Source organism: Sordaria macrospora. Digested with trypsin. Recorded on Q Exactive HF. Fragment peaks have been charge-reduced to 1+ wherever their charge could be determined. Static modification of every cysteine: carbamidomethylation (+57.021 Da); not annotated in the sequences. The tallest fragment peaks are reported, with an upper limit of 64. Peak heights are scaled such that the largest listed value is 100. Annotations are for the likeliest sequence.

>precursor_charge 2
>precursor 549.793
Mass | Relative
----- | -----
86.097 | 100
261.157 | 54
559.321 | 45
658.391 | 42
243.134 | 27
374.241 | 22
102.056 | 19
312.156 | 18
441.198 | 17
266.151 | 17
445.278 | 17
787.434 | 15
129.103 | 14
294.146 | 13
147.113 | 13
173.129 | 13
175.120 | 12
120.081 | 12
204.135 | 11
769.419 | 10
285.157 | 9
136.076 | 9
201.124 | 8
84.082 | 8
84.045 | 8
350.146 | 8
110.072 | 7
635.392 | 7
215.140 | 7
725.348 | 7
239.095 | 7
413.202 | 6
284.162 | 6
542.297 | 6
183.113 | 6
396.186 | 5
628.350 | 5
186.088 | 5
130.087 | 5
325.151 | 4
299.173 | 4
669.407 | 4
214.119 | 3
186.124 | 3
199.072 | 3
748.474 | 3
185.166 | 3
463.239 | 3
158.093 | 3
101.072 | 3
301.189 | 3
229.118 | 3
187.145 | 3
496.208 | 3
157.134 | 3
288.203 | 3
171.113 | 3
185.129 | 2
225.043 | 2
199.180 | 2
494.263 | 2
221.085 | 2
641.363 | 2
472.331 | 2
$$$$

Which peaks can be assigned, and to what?
y1 +K 147.113, y2 +G 204.135, y3 +G 261.157, y4 +L 374.241, y5 +A 445.278, y6 +N 559.321, y7 +V 658.391, y8 +E 787.434, b2 +[-17.0265]-QS 199.072, b3 +L 312.156, b4 +E 441.198, b7 +VNA 725.348, y1-H2O 129.103, y1-NH3 130.087, y2-H2O 186.124, y6-NH3 542.297, y7-NH3 641.363, y8-H2O 769.419, b3-H2O 294.146, a1 84.045, a3 284.162, a4 413.202, int AL-CO 157.134, int NA-CO 158.093, int LG 171.113, int SL-CO 173.129, int SL-H2O 183.113, int AL 185.129, int NA 186.088, int SL 201.124, int VN 214.119, int LE-CO 215.140, int EV 229.118, int LE 243.134, int VNA 285.157, int NAL 299.173, imm K-NH3 84.082, imm L/I 86.097, imm Q 101.072, imm E 102.056

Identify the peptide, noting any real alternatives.
[-17.0265]-QSLEVNALGGK
Confidence: almost certain, 99%

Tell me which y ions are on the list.
y1, y2, y3, y4, y5, y6, y7 and y8.